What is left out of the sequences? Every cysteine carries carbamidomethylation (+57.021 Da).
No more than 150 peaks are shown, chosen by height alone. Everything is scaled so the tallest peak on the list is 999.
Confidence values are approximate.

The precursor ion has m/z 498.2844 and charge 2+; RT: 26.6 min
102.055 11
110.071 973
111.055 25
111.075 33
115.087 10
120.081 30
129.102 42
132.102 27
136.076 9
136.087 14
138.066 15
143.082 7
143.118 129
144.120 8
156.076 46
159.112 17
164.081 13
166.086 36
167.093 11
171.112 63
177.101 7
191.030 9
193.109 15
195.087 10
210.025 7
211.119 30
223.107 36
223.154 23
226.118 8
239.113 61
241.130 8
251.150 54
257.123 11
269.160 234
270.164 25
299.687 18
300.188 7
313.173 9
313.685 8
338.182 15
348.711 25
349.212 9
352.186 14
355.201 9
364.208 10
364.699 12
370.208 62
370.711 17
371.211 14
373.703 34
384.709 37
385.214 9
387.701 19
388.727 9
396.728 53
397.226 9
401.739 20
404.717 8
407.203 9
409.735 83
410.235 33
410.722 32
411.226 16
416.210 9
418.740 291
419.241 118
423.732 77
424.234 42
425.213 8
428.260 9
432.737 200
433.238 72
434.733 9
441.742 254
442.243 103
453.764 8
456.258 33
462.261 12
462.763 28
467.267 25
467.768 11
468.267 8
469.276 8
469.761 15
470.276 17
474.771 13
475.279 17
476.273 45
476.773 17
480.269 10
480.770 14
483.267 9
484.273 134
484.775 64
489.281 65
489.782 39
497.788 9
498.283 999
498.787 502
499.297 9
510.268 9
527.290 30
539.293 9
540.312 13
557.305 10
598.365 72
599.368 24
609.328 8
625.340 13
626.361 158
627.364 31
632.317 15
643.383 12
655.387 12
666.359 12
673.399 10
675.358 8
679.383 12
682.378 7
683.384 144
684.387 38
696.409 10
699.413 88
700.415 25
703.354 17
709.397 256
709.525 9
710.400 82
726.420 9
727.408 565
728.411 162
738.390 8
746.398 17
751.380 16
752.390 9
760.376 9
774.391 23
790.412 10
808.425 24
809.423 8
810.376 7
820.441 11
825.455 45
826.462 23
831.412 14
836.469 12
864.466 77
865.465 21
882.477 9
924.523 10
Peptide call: AVERAVTHL (prob. 99%)
Theoretical neutral mass: 994.5560 Da | Error: -1.7 ppm | Matched intensity: 69% | Source protein: Heterogeneous nuclear ribonucleoprotein L-like (HNRNPLL, Q8WVV9) | Species: Homo sapiens | Observed mass: 994.554 Da
Identified fragments:
imm E 102.055
imm H 110.071
imm H iso1 111.075
y1 132.102
a2 143.118
a2 iso1 144.120
b2 171.112
int(TH-CO) 211.119
int(TH) 239.113
y2-H2O 251.150
y2 269.160
y2 iso1 270.164
b6^2 313.685
int(VTH) 338.182
y6^2 348.711
y6^2 iso1 349.212
b7-H2O^2 355.201
b7^2 364.208
y3 370.208
y3 iso1 371.211
y7-NH3^2 404.717
b8-H2O^2 423.732
b8-H2O^2 iso1 424.234
a4 428.260
b8^2 432.737
b8^2 iso1 433.238
y8-H2O^2 453.764
b4 456.258
y8^2 462.763
precursor-H2O^2 489.281
precursor-H2O^2 iso1 489.782
precursor^2 498.283
precursor^2 iso1 498.787
a5 499.297
b5-NH3 510.268
b5 527.290
y5 540.312
a6 598.365
a6 iso1 599.368
b6-NH3 609.328
b6 626.361
b6 iso1 627.364
y6-NH3 679.383
y6 696.409
a7 699.413
a7 iso1 700.415
b7-H2O 709.397
b7-H2O iso1 710.400
b7 727.408
b7 iso1 728.411
y7-NH3 808.425
y7-NH3 iso1 809.423
y7 825.455
y7 iso1 826.462
a8 836.469
b8 864.466
b8 iso1 865.465
y8 924.523

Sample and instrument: The sample originates from Homo sapiens. Experimental condition: material: prefrontal cortex, sarkosyl-insoluble filament extract; clinical group: FTLD-TDP type C; extract: sarkosyl-insoluble, chymotrypsin digest; fraction: 2. Protein digestion was performed with chymotrypsin. Precursors were fragmented using HCD; instrument: Q Exactive Plus.